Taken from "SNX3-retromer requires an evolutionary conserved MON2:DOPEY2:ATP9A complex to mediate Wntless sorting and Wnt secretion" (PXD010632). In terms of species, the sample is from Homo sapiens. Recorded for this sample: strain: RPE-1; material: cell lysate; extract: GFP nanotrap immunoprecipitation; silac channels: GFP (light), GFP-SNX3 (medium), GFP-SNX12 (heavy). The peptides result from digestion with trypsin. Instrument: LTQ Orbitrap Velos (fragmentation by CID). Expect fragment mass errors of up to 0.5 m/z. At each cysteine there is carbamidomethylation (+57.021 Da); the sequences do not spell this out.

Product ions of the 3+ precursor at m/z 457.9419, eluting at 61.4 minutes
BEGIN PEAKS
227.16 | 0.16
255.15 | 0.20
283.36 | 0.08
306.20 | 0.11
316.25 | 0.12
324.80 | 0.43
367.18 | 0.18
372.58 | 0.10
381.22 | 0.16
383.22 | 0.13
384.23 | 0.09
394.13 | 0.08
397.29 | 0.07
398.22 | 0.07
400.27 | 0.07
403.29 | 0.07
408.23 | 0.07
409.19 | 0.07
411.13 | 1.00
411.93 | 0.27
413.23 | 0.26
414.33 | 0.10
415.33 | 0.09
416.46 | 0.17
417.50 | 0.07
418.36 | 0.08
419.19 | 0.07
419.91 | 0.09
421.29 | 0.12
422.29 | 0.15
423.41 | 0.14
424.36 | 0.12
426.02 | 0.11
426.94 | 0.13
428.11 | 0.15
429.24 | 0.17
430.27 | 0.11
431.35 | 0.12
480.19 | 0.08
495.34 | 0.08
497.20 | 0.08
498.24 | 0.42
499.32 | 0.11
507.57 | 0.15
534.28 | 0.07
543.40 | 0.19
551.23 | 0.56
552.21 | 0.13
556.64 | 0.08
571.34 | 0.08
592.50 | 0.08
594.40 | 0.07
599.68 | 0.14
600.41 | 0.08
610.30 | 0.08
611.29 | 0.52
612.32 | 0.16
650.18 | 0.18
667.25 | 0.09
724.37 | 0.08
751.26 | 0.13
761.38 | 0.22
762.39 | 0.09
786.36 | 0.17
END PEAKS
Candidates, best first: {"NK(+8)TGAAPIIDVVR(+10)": "99%"}
Modified residues: a heavy SILAC label on K2 and a heavy SILAC label on R13
Calculated monoisotopic mass: 1370.8001 Da
Mass error: +2.8 ppm
Matched intensity: 43%
Cleavages seen: 6 of 12
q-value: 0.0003
Taxon: Homo sapiens
Precursor neutral mass: 1370.804 Da
Order not fixed by the main ion series: N1-G4, V11-R13
What each peak is:
ion	m/z
y3	383.22
y4	498.24
y5	611.29
y6	724.37
y7(2+)	411.13
b4	409.19
b6	551.23
b7(2+)	324.80
b8	761.38
b10(2+)	495.34
b6-17	534.28
b8(2+) or a4	381.22
y4 isotope	499.32
b6 isotope	552.21
y5 isotope	612.32
b8 isotope	762.39